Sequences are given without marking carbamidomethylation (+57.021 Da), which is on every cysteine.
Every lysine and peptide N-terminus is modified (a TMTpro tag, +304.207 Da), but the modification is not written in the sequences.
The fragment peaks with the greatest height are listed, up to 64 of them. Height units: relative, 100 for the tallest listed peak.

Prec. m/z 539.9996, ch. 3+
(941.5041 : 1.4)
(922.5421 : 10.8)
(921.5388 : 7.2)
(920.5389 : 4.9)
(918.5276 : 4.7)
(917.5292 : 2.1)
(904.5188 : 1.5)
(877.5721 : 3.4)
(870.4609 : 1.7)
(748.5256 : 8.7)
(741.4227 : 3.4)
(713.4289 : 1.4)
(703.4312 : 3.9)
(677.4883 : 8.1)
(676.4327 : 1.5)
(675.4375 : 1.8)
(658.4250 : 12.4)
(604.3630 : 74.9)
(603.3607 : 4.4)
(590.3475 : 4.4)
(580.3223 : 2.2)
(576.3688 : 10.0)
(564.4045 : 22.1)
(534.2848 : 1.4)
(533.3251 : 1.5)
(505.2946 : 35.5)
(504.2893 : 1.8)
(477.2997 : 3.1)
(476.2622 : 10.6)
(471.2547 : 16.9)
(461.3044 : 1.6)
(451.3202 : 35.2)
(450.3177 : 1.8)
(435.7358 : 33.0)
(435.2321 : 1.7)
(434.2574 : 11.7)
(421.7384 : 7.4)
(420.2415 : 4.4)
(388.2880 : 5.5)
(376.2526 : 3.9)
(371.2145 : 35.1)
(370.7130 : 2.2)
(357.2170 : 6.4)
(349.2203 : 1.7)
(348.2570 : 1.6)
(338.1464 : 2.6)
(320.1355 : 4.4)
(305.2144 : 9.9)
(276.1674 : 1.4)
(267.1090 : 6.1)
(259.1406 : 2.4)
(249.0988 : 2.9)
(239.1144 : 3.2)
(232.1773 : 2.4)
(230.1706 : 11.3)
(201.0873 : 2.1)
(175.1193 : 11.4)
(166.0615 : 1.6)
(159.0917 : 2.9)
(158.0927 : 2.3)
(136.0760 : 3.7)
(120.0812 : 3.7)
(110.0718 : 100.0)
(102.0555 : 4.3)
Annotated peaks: y1 +K at 451.32, y2 +L at 564.40, y3 +L at 677.49, y4 +A at 748.53, y5 +E at 877.57, b1 +E at 434.26, b2 +A at 505.29, b3 +V at 604.36, b4 +H at 741.42, b4^2 at 371.21, b5 +E at 870.46, b5^2 at 435.74, b6 +A at 941.50, b6^2 at 471.25, a2 at 477.30, a3 at 576.37, a4 at 713.43, EA internal at 201.09, HE-CO internal at 239.11, HE-H2O internal at 249.10, HE internal at 267.11, HEA-H2O internal at 320.14, HEA internal at 338.15, E immonium at 102.06, H immonium at 110.07, cleaved tag at 305.21
Likeliest peptide: EAVHEALLK
Match probability: 0.99
Share of listed intensity explained: 74%
Bond coverage: 8 of 8
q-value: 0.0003
Measured neutral mass: 1616.977 Da

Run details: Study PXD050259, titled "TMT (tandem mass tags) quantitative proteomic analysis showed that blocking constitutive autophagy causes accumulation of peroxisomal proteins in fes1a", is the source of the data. Organism: Arabidopsis thaliana. Sample conditions: material: seedlings; medium: MS solid medium. Proteolytic enzyme: trypsin. Note that the data were acquired on Q Exactive HF with HCD fragmentation.